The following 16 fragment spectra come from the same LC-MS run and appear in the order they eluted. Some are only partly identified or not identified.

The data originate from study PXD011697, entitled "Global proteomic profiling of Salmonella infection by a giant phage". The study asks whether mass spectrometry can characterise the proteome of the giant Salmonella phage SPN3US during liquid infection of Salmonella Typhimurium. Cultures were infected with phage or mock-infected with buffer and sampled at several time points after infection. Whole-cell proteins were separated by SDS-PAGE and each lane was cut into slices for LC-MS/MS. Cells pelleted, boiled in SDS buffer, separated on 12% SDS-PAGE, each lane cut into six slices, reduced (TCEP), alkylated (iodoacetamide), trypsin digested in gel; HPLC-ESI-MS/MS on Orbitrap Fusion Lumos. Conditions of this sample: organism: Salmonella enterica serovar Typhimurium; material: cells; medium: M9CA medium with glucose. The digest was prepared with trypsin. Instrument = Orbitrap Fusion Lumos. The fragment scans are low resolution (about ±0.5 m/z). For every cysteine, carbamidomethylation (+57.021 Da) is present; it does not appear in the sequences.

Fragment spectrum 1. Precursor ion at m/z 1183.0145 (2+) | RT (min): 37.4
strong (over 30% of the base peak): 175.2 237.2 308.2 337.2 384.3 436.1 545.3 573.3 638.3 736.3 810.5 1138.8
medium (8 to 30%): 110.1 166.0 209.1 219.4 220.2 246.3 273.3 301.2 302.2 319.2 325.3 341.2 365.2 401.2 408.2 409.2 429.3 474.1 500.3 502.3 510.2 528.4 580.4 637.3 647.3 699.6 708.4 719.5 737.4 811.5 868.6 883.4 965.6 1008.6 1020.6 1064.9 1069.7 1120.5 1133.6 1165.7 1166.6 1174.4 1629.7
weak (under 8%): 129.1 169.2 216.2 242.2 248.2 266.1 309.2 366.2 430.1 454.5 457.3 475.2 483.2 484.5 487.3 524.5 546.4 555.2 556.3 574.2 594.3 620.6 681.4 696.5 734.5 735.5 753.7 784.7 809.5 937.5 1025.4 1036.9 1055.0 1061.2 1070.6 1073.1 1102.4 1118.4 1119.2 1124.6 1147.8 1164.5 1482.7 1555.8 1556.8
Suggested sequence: VHAQHYFSD(-18.01)DNGSDGDKTYAR
Reliability: 30%
Alternative assignments: VHAQHYFSDD(-18.01)NGSDGDKTYAR (prob. 30%); VHAQHYFS(-18.01)DDNGSDGDKTYAR (prob. 20%); VHAQHYFSDDNGSD(-18.01)GDKTYAR (prob. 5%)
Positional isomers that this scan does not fully resolve.
Peak annotations (best match): Imm-H 110.1, y1 175.2, a2 209.1, b2 237.2, y2 246.3, b3 308.2, a4 408.2, y3 409.2, b4 436.1, y4 510.2, a5 545.3, b5-H2O 555.2, b5-NH3 556.3, b5 573.3, b5 isotope 574.2, y5 638.3, a6 708.4, b6 736.3, b6 isotope 737.4, y7 810.5, y7 isotope 811.5, b7 883.4, y17 2+ 965.6, y18-H2O 2+ 1020.6, y19 2+ 1064.9, y20 2+ 1133.6, b10-H2O 1164.5, y14 1482.7, y15 1629.7

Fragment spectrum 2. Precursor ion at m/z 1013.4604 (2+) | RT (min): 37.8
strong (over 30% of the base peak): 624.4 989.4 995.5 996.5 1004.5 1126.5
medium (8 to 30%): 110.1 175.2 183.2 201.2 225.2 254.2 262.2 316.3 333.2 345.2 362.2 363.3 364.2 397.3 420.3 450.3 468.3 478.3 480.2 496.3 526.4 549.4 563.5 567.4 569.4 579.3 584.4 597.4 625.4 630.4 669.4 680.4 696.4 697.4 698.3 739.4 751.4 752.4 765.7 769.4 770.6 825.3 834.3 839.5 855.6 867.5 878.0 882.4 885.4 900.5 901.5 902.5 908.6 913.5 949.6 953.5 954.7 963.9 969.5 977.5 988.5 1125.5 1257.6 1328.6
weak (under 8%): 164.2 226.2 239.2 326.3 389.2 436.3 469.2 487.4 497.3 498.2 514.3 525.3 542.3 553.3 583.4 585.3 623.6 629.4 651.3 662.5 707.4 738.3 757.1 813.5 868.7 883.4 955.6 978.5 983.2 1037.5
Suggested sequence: VTASHTTAMHSYN(+0.98)GAYASR
Reliability: 80%
Peak annotations: Imm-H 110.1, y1 175.2, b2-H2O 183.2, b2 201.2, b3-H2O 254.2, y2 262.2, y3-NH3 316.3, y3 333.2, a5 468.3, b5-H2O or y4-H2O 478.3, y4 or b5 496.3, y5 567.4, a6 569.4, b6-H2O 579.3, b6 597.4, y6 624.4, y6 isotope 625.4, y11 2+ 629.4, b7-H2O 680.4, b7 698.3, y7 739.4, b8-H2O 751.4, b8-H2O isotope 752.4, b8 769.4, b8 isotope 770.6, y16 2+ 878.0, b9-H2O 882.4, b9-H2O isotope 883.4, y8-NH3 885.4, b9 900.5, b9 isotope 901.5, y8 902.5, y17 2+ 913.5, y9 989.4, parent-H2O 2+ 1004.5, b10 1037.5, y10 1126.5, y11 1257.6, y12 1328.6

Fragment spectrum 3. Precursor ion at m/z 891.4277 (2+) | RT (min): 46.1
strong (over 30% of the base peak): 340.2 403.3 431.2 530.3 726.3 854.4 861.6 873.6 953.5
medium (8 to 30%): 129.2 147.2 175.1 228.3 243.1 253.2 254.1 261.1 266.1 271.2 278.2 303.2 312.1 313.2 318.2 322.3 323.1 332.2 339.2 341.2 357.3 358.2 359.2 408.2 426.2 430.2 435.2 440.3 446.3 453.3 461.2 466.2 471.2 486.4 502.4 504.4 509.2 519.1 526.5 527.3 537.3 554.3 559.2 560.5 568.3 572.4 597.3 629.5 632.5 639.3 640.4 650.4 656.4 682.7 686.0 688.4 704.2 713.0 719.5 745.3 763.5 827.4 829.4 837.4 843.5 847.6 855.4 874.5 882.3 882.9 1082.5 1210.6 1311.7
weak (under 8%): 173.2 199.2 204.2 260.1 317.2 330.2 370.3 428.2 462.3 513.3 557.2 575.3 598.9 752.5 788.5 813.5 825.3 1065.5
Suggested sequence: (+42.01)-NNSLTQEVQSAQHQR
Reliability: 90%
PTMs: acetylation on the N-terminus; Cleavages seen: 14 of 14; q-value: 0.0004
Peak annotations: y1 175.1, a2 243.1, b2-H2O 253.2, b2 271.2, y2 303.2, a3 330.2, b3-H2O 340.2, b3 358.2, y3 440.3, b4-H2O 453.3, b4 471.2, b5-H2O 554.3, y4 568.3, b5 572.4, y5 639.3, y11 2+ 656.4, y12 2+ 713.0, y6 726.3, y14 2+ 813.5, b7 829.4, y7-NH3 837.4, y7 854.4, y7 isotope 855.4, parent-H2O 2+ 882.3, y8 953.5, y9-NH3 1065.5, y9 1082.5, y10 1210.6, y11 1311.7

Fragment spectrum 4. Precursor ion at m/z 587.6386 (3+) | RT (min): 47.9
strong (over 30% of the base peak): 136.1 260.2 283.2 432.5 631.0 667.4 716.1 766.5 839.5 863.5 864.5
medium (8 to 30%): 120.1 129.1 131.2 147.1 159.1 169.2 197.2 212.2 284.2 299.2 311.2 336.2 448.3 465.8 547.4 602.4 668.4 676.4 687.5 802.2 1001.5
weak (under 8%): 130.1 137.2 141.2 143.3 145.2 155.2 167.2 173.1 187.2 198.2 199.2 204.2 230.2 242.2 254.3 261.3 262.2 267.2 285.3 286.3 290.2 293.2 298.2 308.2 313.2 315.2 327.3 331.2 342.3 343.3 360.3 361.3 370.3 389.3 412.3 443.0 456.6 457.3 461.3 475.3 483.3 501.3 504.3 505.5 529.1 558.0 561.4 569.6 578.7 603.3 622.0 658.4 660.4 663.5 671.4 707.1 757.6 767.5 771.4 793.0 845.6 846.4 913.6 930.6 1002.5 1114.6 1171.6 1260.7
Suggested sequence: ASATGLGGTDQK(+14.02)IDGDLK
Reliability: 85%
PTMs: methylation on K12; Cleavages seen: 13 of 17; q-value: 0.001
Peak annotations: y1-H2O 129.1, y1 147.1, b2 159.1, b3-H2O 212.2, b3 230.2, y2 260.2, b4-H2O 313.2, b4 331.2, y4 432.5, y8 2+ 465.8, b6-H2O 483.3, b6 501.3, y5 547.4, y11 2+ 602.4, y12 2+ 631.0, y6 660.4, y13 2+ 687.5, y14 2+ 716.1, y15 2+ 766.5, y16 2+ 802.2, y17 2+ 845.6, y8 930.6, y12 1260.7

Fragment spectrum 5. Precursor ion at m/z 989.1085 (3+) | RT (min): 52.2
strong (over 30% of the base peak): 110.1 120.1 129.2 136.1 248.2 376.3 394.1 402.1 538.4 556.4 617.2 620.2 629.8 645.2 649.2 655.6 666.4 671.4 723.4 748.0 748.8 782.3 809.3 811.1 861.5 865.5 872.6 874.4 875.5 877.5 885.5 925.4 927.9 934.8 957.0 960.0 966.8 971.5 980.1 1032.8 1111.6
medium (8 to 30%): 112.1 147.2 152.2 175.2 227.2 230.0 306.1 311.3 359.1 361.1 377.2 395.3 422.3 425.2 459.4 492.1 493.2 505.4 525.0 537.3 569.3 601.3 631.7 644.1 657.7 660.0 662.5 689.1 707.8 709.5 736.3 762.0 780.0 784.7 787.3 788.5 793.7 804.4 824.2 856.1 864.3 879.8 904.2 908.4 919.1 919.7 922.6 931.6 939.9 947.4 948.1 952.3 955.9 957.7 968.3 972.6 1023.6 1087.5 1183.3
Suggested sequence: KGGSEWHGSW(+31.99)NTYFNAPEHKDEGATK
Reliability: 85%
PTMs: dioxidation on W10; Cleavages seen: 11 of 25; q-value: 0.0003
Peak annotations: Imm-H 110.1, Imm-F 120.1, Imm-Y 136.1, y1 147.2, b5 2+ or y2-H2O 230.0, y2 248.2, y4-NH3 359.1, y4 376.3, y5 505.4, y10 2+ 556.4, y6 620.2, b11 2+ 629.8, b6 645.2, b13 2+ 762.0, b7 782.3, y8 885.5, b9-H2O or y23 3+ 908.4, b16 2+ 927.9, y10 1111.6

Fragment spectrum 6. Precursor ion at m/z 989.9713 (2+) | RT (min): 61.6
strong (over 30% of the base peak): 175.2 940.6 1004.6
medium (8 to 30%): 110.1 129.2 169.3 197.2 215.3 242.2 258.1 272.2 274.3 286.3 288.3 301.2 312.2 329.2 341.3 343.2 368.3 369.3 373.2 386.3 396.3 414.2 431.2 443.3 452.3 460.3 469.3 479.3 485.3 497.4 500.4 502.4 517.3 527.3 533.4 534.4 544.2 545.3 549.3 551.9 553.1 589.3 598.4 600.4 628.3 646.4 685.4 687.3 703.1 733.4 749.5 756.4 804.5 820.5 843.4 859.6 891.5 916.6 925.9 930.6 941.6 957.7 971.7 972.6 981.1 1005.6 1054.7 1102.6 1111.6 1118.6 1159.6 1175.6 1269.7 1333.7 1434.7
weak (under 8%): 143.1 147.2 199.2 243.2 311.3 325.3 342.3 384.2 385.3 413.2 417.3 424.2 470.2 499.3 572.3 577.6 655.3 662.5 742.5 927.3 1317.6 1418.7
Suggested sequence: GAN(+0.98)GLMTGTGNPSASINM(+15.99)IR
Reliability: 90%
PTMs: deamidation on N3 and oxidation on M18; Cleavages seen: 14 of 19; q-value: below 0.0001
Peak annotations: b2 129.2, y1 175.2, y2 288.3, b4 301.2, a5 386.3, b5-H2O 396.3, b5 414.2, y3-H2O 417.3, a6 517.3, b6-H2O 527.3, b6 545.3, y4 549.3, b7-H2O 628.3, b7 646.4, y5 662.5, b8-H2O 685.4, y6 749.5, b9 804.5, y7 820.5, b10-H2O 843.4, parent-H2O 2+ 981.1, y9 1004.6, y9 isotope 1005.6, y10 1118.6, b13 1159.6, y11 1175.6, b15 1317.6, y13 1333.7, y14 1434.7

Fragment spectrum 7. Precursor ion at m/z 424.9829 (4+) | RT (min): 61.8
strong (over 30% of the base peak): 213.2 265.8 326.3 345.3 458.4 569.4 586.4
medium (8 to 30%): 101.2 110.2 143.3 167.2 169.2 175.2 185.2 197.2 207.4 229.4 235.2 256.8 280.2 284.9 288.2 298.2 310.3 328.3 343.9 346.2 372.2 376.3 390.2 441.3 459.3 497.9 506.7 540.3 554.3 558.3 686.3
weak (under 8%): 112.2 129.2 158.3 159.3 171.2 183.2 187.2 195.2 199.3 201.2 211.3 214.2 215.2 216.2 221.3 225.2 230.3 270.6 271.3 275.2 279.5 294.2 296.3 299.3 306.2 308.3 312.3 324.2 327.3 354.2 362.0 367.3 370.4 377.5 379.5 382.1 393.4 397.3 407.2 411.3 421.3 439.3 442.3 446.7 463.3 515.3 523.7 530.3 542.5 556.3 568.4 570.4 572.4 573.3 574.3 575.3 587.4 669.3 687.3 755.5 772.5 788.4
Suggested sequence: (+26.02)-EGLIDPHHSVQIGIR
Reliability: 85%
PTMs: an acetaldehyde adduct on the N-terminus; Cleavages seen: 12 of 14; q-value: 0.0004
Peak annotations: Imm-H 110.2, y1 175.2, a2 185.2, b2 213.2, y2 288.2, a3 298.2, b3-H2O 308.3, b3 326.3, y3 345.3, b4-H2O 421.3, b4 439.3, y4-NH3 441.3, y4-NH3 isotope 442.3, y4 458.4, b9-H2O 2+ 497.9, b9 2+ 506.7, b5 554.3, y5-H2O 568.4, y5-NH3 569.4, y5-NH3 isotope 570.4, y10 2+ 572.4, y5 586.4, y5 isotope 587.4, y12 2+ 686.3, y7 772.5, b7 788.4

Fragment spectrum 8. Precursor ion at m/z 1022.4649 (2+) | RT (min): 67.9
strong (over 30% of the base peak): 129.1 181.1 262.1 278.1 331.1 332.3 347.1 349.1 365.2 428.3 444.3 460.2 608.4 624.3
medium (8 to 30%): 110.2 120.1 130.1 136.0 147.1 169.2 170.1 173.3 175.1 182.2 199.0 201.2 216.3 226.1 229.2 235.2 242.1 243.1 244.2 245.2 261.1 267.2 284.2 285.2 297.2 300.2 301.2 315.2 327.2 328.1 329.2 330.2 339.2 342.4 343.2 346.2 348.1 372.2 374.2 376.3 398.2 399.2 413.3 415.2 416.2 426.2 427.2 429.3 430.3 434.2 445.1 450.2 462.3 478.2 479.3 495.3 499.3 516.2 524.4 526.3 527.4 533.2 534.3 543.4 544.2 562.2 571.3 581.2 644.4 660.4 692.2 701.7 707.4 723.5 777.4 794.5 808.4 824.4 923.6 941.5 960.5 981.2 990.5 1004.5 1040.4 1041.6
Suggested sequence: NM(+15.99)SIVENTVTDTVEM(+31.99)ANK
Reliability: 90%
PTMs: oxidation on M2 and dioxidation on M15; Cleavages seen: 10 of 17; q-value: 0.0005
Peak annotations: y1-H2O 129.1, y1 147.1, y2 261.1, b2 262.1, y3-NH3 315.2, b3-H2O 331.1, b3 349.1, a4 434.2, b4-H2O 444.3, b4 462.3, y4-NH3 478.2, y4 495.3, b5-NH3 544.2, y5 624.3, y6 723.5, y7 824.4, b9 1004.5, y9 1040.4

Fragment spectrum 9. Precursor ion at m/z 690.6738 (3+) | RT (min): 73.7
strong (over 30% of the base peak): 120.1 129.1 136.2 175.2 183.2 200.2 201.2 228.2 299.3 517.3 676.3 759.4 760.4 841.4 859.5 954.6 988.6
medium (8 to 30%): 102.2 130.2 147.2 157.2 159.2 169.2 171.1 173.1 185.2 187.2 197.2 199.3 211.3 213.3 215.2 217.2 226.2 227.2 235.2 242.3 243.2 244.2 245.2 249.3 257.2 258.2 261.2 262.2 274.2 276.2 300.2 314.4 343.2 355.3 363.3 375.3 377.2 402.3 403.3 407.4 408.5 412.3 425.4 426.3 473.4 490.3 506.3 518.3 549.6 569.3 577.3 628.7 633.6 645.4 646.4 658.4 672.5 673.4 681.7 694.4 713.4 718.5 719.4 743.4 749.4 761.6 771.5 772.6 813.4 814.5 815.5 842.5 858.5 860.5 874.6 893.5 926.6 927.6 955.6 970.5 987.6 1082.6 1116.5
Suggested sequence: KVDYSTFLQEVN(+0.98)QDQVR
Reliability: 50%
Alternative assignments: KVDYSTFLQEVNQDQ(+0.98)VR (prob. 30%); KVDYSTFLQEVNQ(+0.98)DQVR (prob. 20%)
Positional isomers that this scan does not fully resolve.
Peak annotations (best match): Imm-F 120.1, Imm-Y 136.2, y1-H2O 157.2, y1 175.2, a2 200.2, b2 228.2, y2-NH3 257.2, y2 274.2, b3 343.2, y3 402.3, b4 506.3, y4 517.3, y5 645.4, b6 694.4, b12 2+ 713.4, y6-NH3 743.4, y6 760.4, y6 isotope 761.6, b7 841.4, y7 859.5, y7 isotope 860.5, b8 954.6, b8 isotope 955.6, y8 988.6, b9 1082.6, y9 1116.5

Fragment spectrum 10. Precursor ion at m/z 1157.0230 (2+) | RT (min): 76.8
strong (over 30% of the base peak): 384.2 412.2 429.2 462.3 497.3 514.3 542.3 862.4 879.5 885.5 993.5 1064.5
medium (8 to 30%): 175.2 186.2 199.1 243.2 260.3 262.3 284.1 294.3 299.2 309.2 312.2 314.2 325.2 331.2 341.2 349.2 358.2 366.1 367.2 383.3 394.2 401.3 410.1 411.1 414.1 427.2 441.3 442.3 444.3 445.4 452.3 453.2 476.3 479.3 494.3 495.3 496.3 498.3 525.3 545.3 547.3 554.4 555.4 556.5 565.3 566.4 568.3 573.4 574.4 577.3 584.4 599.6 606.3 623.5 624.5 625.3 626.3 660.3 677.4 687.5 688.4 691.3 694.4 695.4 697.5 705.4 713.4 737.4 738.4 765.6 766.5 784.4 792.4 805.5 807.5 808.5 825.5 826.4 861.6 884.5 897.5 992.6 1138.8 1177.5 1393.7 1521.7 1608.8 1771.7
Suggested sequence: N(+0.98)GANAIYSGASEIAMGNNDLSSR
Reliability: 55%
Alternative assignments: NGAN(+0.98)AIYSGASEIAMGNNDLSSR (prob. 40%)
Positional isomers that this scan does not fully resolve.
Peak annotations (best match): y1 175.2, y2 262.3, y3-H2O 331.2, b4-NH3 341.2, y3 349.2, b4 358.2, b5-H2O 411.1, b5-NH3 412.2, b5 429.2, y4 462.3, a6 514.3, b6-NH3 525.3, b6 542.3, y5 577.3, a7 677.4, y6 691.3, y13 2+ 697.5, b7 705.4, b8 792.4, y7 805.5, y8 862.4, y9 993.5, y10 1064.5, y11 1177.5, y13 1393.7, y15 1521.7, y16 1608.8, y17 1771.7

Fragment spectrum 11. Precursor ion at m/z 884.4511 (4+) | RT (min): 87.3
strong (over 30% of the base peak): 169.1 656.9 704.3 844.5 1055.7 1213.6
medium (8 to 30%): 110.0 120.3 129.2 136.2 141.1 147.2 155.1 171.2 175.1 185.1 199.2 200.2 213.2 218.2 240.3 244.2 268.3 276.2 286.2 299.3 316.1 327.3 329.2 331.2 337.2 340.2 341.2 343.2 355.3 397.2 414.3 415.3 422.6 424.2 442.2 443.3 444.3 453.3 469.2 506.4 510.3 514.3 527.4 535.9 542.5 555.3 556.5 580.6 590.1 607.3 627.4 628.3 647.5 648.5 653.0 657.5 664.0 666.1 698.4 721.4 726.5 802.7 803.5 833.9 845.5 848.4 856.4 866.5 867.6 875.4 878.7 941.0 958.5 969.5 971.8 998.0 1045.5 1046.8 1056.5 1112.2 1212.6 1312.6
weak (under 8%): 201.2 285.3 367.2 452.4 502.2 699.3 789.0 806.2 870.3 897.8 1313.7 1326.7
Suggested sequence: (+26.02)-AAFKPTYDRLDHYYLNDIPGLSNPTSEVLAK
Reliability: 65%
Peak annotations: Imm-H 110.0, Imm-F 120.3, Imm-Y 136.2, a2 141.1, y1 147.2, b2 169.1, y2 218.2, b3 316.1, y3 331.2, b11 2+ 653.0, y13 2+ 656.9, b17 3+ 704.3, b12 2+ 721.4, y8 844.5, y8 isotope 845.5, b23 3+ 897.8, b15 2+ 941.0, y9 958.5, b16 2+ 998.0, y10 1045.5, b17 2+ 1055.7, b18 2+ 1112.2, y13 1312.6, y13 isotope 1313.7

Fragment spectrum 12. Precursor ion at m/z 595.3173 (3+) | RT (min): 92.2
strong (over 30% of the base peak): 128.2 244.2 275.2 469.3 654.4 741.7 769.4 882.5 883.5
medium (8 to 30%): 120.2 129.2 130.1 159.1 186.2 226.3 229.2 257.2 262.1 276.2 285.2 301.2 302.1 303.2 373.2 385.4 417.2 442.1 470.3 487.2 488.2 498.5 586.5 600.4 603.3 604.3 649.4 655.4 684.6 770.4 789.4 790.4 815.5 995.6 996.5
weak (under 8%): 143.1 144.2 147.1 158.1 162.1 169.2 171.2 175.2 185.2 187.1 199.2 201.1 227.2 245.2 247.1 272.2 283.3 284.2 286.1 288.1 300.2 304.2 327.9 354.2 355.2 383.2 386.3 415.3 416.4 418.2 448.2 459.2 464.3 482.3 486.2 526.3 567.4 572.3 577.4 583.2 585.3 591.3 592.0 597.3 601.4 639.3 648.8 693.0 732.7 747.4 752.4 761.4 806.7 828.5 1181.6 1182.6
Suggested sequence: (+42.01)-IFNADWIIDGKPQPK
Reliability: 60%
Peak annotations: Imm-F 120.2, a1 128.2, y1 147.1, Imm-W 159.1, y2 244.2, y7 3+ 257.2, a2 275.2, b2-H2O 285.2, b2 303.2, y3-H2O 354.2, y3-NH3 355.2, y7 2+ 385.4, b3 417.2, b3 isotope 418.2, y8 2+ 442.1, y4 469.3, y9 2+ 498.5, y5 597.3, b5 603.3, b5 isotope 604.3, y6 654.4, y6 isotope 655.4, y12 2+ 684.6, y13 2+ 741.7, y7 769.4, y7 isotope 770.4, b6 789.4, b6 isotope 790.4, y8 882.5, y8 isotope 883.5, y9 995.6

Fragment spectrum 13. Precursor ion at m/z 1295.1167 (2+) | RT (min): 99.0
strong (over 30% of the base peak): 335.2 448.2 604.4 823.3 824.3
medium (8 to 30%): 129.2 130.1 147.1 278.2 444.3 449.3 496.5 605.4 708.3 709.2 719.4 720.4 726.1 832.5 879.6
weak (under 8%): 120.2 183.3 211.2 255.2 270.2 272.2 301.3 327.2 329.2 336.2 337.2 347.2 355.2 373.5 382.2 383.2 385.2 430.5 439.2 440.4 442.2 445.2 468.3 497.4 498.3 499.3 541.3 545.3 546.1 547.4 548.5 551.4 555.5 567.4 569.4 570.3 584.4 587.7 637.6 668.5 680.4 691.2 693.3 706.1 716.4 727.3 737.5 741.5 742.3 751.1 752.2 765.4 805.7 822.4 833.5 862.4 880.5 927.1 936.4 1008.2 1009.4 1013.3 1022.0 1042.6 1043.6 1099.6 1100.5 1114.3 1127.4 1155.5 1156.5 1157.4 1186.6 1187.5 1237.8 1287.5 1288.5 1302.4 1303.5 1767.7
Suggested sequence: DRGDTYN(+0.98)GQFFTSGPLIDGVLGMK
Reliability: 90%
Alternative assignments: DRGDTYNGQ(+0.98)FFTSGPLIDGVLGMK (prob. 5%)
Positional isomers that this scan does not fully resolve.
PTMs: deamidation on N7; Cleavages seen: 18 of 23
Peak annotations (best match): Imm-F 120.2, y1-H2O 129.2, y1 147.1, b2-NH3 255.2, b2 272.2, y2 278.2, a3 301.3, b3 329.2, y3 335.2, b4 444.3, b4 isotope 445.2, y4 448.2, y4 isotope 449.3, b5 545.3, y5 547.4, y5 isotope 548.5, y6 604.4, y6 isotope 605.4, a6 680.4, b6-NH3 691.2, b6 708.3, b6 isotope 709.2, y7 719.4, y7 isotope 720.4, b7 823.3, b7 isotope 824.3, y8 832.5, y8 isotope 833.5, b8-H2O 862.4, b16 2+ 879.6, y10 1042.6, y10 isotope 1043.6, y11 1099.6, y11 isotope 1100.5, a10 1127.4, b10 1155.5, b10 isotope 1156.5, y12 1186.6, y12 isotope 1187.5

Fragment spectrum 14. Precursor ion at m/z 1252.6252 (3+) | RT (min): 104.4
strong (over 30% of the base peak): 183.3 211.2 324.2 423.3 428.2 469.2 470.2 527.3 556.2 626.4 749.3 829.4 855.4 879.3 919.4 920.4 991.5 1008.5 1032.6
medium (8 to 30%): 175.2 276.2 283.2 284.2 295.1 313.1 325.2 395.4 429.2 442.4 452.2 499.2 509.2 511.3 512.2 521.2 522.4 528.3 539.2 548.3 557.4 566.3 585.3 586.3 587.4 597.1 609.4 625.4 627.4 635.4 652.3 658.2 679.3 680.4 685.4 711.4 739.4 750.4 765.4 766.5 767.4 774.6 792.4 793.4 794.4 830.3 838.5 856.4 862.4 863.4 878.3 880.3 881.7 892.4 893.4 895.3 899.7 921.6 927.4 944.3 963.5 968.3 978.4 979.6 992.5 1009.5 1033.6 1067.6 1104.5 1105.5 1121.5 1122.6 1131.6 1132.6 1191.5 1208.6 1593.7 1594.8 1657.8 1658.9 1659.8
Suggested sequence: ALMM(+31.99)STNNILSPANGEPIIVPSQDVVLGLYYM(+15.99)TR
Reliability: 45%
Alternative assignments: ALM(+31.99)MSTNNILSPANGEPIIVPSQDVVLGLYYM(+15.99)TR (prob. 40%)
Positional isomers that this scan does not fully resolve.
Peak annotations (best match): y1 175.2, y2 276.2, y3 423.3, b5 or y9 2+ 566.3, y4 586.3, y5 749.3, y5 isotope 750.4, y14 2+ 829.4, y6 862.4, y6 isotope 863.4, b8-NH3 or b17-H2O 2+ 878.3, b8 895.3, y7 919.4, y7 isotope 920.4, b9 1008.5, b9 isotope 1009.5, y8 1032.6, y8 isotope 1033.6, b10-NH3 1104.5, b10 1121.5, y9 1131.6, y9 isotope 1132.6, b11 1208.6, y14 1657.8

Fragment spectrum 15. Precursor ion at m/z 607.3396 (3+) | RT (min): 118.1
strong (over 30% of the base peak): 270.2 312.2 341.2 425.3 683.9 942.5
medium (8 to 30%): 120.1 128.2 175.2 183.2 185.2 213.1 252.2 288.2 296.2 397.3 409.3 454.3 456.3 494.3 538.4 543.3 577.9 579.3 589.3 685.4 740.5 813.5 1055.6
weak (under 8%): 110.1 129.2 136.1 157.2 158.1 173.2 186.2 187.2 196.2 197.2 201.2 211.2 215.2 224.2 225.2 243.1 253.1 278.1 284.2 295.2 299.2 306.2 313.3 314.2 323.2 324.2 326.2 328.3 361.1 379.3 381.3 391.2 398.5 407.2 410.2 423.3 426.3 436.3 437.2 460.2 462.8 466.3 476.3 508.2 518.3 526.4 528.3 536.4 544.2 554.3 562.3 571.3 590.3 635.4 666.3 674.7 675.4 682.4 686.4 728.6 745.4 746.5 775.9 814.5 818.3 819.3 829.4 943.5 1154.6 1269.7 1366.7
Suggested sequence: (+42.01)-LNALPDVLEQFIHLR
Reliability: 60%
Peak annotations: Imm-H 110.1, Imm-F 120.1, a1 128.2, y1 175.2, y3 2+ 213.1, b2-H2O 252.2, b2 270.2, y2 288.2, b3-H2O 323.2, b3 341.2, y3 425.3, b4-H2O 436.3, b4-NH3 437.2, b4 454.3, y11 3+ 456.3, y12 3+ 494.3, y8 2+ 528.3, y4 538.4, y9 2+ 577.9, y10 2+ 635.4, b6 666.3, y11 2+ 683.9, y5 685.4, y5 isotope 686.4, y12 2+ 740.5, y13 2+ 775.9, y6 813.5, y6 isotope 814.5, y7 942.5, y7 isotope 943.5, y8 1055.6, y9 1154.6, y10 1269.7, y11 1366.7

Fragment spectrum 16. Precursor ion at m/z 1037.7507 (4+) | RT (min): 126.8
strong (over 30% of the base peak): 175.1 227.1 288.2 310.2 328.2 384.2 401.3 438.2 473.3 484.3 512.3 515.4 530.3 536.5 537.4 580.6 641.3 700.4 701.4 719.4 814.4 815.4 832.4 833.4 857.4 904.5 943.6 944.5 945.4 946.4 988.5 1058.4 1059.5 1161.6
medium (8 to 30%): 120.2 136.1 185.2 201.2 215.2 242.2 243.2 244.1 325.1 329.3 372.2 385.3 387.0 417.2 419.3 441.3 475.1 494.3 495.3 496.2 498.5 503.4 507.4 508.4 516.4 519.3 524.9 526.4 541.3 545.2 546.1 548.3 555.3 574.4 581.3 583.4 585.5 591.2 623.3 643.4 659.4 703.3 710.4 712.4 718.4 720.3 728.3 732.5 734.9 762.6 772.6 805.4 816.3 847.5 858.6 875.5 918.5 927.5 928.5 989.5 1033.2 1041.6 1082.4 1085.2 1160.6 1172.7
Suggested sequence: NEQM(+15.99)AELLSGALAPETLAESFIAVCGEQLDEN(+0.98)GQNLIR
Reliability: 90%
PTMs: oxidation on M4 and deamidation on N32; Cleavages seen: 17 of 37
Peak annotations: Imm-F 120.2, y1 175.1, y3 2+ 201.2, b2-NH3 227.1, b2 244.1, y2 288.2, b3 372.2, y3 401.3, y4 515.4, b4 519.3, y9 2+ 530.3, y5 643.4, y6 700.4, y6 isotope 701.4, b6 719.4, b6 isotope 720.3, y7 815.4, y7 isotope 816.3, b7 832.4, b7 isotope 833.4, b8-H2O or y8-NH3 927.5, y8 944.5, y9 1059.5, y19 2+ 1082.4, b11 1160.6, y10 1172.7